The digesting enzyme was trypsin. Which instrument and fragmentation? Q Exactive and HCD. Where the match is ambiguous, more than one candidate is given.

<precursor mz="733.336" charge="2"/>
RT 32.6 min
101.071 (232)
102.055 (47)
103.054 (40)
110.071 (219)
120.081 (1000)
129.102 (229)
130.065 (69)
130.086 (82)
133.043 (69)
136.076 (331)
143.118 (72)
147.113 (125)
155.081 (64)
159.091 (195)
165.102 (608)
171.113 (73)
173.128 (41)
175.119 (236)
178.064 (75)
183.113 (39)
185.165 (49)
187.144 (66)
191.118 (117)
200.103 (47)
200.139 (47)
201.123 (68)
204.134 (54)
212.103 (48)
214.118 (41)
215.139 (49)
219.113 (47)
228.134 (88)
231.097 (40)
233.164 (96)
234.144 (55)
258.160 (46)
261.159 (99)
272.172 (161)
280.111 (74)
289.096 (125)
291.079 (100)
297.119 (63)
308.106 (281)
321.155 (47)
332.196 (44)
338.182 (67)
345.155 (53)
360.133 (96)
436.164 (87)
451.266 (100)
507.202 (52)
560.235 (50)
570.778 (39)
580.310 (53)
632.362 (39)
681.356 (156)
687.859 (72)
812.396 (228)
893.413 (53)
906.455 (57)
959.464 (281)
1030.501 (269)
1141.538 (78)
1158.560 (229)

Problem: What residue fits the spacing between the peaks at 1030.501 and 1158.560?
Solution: The gap is 128.059, which matches glutamine (Q), residue mass 128.059.

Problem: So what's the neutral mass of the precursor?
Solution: 1464.657 Da, obtained as 2 × (m/z − 1.00728).

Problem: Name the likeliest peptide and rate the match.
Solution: FC(cam)QAFMTELYR (near certain, 99%)

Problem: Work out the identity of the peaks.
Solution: Q immonium 101.07 | E immonium 102.06 | F immonium 120.08 | C(cam) immonium 133.04 | Y immonium 136.08 | y1+ 175.12 | internal AF-CO 191.12 | internal QA 200.10 | internal AF 219.11 | internal TE 231.10 | a2+ 280.11 | internal C(cam)Q 289.10 | b2+ 308.11 | y2-NH3+ 321.16 | y2+ 338.18 | internal C(cam)QA 360.13 | b3+ 436.16 | y3+ 451.27 | b4+ 507.20 | y9-H2O++ 570.78 | y4+ 580.31 | y5+ 681.36 | y6+ 812.40 | y7+ 959.46 | y8+ 1030.50 | y9-NH3+ 1141.54 | y9+ 1158.56

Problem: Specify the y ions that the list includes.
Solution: y1, y2, y3, y4, y5, y6, y7, y8 and y9.

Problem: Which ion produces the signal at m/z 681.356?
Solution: At m/z 681.356: y5+, corresponding to the last 5 residues (TELYR), charge 1+.

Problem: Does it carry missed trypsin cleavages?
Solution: None were missed.

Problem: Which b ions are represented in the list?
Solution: b2, b3 and b4.